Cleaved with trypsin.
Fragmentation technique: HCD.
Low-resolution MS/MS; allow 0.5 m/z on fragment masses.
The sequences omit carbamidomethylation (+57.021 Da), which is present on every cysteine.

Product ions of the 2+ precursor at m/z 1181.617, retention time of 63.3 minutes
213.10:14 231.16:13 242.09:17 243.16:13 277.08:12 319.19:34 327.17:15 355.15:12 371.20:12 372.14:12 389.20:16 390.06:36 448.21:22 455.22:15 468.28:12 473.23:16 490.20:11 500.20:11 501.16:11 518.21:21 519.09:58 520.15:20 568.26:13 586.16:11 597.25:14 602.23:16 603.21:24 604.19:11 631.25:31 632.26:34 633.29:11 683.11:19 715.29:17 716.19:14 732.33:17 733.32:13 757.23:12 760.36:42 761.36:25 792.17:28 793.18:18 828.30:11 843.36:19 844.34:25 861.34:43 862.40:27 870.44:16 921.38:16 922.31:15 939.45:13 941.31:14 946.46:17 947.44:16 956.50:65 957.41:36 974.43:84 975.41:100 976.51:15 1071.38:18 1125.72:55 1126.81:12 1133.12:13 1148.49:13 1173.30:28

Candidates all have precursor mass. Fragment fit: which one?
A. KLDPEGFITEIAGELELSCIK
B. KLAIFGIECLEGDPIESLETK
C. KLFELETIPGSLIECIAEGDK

The peptide is KLFELETIPGSLIECIAEGDK (C). Matched b and y ion counts: 3 for A, 2 for B and 15 for C.

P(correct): 99%
Peak identities: {"b2": 242.09, "y3": 319.19, "b3-H2O": 371.20, "b3": 389.20, "y4": 448.21, "a4": 490.20, "b4-H2O": 500.20, "b4": 518.21, "y5": 519.09, "y5 isotope": 520.15, "a5": 603.21, "b5": 631.25, "y6": 632.26, "y6 isotope": 633.29, "a6": 732.33, "b6": 760.36, "b6 isotope": 761.36, "y7": 792.17, "y7 isotope": 793.18, "b7-H2O": 843.36, "b7-NH3": 844.34, "b7": 861.34, "b7 isotope": 862.40, "y8": 921.38, "a8": 946.46, "b8-H2O": 956.50, "b8-H2O isotope": 957.41, "b8": 974.43, "b9": 1071.38}